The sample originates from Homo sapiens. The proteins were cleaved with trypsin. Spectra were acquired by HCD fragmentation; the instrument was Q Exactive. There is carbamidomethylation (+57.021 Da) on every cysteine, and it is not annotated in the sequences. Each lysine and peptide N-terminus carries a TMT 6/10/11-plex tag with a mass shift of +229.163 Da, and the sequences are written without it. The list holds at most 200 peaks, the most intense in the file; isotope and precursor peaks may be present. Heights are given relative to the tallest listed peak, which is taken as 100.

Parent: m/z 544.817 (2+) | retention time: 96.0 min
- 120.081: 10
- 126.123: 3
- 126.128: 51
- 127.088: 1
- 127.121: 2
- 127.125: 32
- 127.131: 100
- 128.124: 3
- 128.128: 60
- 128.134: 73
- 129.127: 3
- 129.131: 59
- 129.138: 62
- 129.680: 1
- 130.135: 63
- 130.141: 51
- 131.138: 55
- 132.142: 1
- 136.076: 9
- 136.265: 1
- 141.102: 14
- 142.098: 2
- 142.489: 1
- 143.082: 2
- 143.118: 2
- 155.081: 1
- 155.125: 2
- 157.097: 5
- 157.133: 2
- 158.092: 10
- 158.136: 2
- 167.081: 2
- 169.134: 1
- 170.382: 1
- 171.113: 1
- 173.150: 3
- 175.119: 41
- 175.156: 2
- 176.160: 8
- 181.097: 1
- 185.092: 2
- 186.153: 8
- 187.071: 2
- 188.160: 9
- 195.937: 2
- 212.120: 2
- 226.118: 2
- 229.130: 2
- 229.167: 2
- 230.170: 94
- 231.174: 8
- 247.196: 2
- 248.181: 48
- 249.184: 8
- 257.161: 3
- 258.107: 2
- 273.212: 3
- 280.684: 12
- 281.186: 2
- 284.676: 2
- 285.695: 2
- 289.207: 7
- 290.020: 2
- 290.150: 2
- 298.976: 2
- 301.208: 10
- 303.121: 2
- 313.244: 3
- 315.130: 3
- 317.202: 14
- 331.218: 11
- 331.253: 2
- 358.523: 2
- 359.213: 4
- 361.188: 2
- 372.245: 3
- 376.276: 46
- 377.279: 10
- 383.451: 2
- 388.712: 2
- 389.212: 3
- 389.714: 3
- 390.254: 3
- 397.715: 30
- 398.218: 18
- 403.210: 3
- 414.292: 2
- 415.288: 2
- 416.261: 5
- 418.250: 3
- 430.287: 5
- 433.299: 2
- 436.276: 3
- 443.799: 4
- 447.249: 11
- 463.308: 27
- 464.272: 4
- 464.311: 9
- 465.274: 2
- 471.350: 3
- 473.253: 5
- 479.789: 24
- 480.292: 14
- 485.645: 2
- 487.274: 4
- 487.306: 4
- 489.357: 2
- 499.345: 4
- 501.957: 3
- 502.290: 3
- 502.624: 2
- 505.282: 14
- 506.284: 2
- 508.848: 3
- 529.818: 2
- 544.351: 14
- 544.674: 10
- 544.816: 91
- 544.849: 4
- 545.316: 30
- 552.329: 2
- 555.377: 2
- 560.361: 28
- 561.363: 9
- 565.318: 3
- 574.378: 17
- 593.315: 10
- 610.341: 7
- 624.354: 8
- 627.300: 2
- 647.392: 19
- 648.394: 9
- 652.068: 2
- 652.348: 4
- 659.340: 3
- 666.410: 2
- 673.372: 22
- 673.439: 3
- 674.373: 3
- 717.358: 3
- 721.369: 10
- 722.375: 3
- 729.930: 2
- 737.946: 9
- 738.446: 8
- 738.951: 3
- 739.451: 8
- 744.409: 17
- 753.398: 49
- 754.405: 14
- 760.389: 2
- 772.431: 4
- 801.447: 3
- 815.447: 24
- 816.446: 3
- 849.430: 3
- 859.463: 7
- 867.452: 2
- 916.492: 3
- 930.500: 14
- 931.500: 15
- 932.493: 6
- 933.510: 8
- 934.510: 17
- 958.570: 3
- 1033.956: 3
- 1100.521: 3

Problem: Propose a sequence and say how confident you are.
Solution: SLGGEAAVR
Est. probability: 0.98

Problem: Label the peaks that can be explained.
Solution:
175.119  y1
416.261  y4
772.431  y8
317.202  b1
430.287  b2
487.306  b3
673.372  b5
744.409  b6
815.447  b7
158.092  y1-NH3
257.161  y2-NH3
289.207  a1
544.816  precursor^2
230.170  cleaved tag
126.123  reporter
126.128  reporter
127.121  reporter
127.125  reporter
127.131  reporter
128.124  reporter
128.128  reporter
128.134  reporter
129.127  reporter
129.131  reporter
129.138  reporter
130.135  reporter
130.141  reporter
131.138  reporter
132.142  reporter M+1
231.174  cleaved tag M+1
545.316  precursor^2 M+1
674.373  b5 M+1
816.446  b7 M+1

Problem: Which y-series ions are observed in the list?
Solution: y1, y4 and y8.